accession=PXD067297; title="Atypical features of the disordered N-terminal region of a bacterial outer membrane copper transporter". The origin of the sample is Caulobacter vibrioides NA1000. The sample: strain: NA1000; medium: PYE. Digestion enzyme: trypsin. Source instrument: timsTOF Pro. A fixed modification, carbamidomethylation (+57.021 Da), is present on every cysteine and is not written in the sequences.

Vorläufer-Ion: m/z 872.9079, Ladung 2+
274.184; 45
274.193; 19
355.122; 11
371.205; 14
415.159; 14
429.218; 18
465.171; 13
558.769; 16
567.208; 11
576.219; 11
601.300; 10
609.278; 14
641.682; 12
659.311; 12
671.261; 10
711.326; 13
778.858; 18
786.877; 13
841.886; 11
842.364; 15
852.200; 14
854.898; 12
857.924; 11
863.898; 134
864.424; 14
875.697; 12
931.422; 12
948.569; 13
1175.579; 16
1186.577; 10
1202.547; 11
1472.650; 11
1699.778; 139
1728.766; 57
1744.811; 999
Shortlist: no peptide assigned
Neutral mass: 1743.801 Da